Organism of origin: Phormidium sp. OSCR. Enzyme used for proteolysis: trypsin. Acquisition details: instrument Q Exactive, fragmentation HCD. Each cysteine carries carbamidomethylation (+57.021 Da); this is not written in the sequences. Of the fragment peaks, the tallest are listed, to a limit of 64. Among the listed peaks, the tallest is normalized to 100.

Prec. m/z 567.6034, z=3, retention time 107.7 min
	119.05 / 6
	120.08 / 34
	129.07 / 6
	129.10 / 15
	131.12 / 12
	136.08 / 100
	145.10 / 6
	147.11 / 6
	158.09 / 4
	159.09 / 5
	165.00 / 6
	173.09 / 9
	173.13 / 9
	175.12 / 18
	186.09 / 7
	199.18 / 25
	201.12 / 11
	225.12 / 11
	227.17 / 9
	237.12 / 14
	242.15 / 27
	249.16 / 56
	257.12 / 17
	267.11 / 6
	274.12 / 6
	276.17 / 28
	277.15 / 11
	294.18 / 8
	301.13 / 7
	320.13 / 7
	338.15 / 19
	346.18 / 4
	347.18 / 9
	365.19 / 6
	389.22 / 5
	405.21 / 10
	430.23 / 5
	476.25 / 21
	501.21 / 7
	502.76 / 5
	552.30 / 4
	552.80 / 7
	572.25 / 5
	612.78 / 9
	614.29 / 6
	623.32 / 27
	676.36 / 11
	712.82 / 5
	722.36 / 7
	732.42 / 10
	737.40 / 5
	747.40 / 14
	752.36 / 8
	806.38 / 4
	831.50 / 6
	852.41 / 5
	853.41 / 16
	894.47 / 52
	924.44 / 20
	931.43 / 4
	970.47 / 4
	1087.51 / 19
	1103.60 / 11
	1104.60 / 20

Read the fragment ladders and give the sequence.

The 3+ precursor ion, m/z 567.6034, has neutral mass 1699.788 Da.

y ladder as read from the C-terminus, with water plus a proton (19.018) as the base:
y1 175.12: +156.10 = R
y2 276.17: +101.05 = T
y3 405.21: +129.04 = E
y4 476.25: +71.04 = A
y5 623.32: +147.07 = F
y6 752.36: +129.04 = E
y7 853.41: +101.05 = T
y8 924.44: +71.03 = A
y9 1087.51: +163.07 = Y
Whole peptide (MH+) minus the last y ion: 613.29 = a gap, not read here

The b series goes from the N-terminus, and its starting value is a proton (1.007):
b2 277.15: +276.14 = a gap, perhaps L/I + Y
b ion 614.29: +337.14 = a gap, not read here

Combined: {276.14}{337.14}YATEFAETR. These steps give only the mass of each gap.

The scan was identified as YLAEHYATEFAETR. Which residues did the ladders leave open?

276.14 = YL (calculated 276.147)
337.14 = AEH (calculated 337.139)
Peptide mass: 1699.784 Da (calculated).

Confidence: firm, 99%
Ion assignments:
imm(F)	120.08
imm(Y)	136.08
internal AT-CO	145.10
y_1-NH3	158.09
internal AT	173.09
y_1	175.12
a_2	249.16
internal EH	267.11
y_2	276.17
b_2	277.15
internal HY	301.13
internal AEH-H2O	320.13
internal AEH	338.15
y_3	405.21
y_4	476.25
internal AEHY	501.21
y_10(2+)	612.78
b_5	614.29
y_5	623.32
y_12(2+)	712.82
y_6	752.36
y_7	853.41
y_8	924.44
b_8-H2O	931.43
y_9	1087.51
Further peaks fit a co-eluting peptide: LQFASTVVDR (2+, m/z 568.31): b_2 242.15, b_3 389.22, y_6 676.36, b_7 747.40, y_8 894.47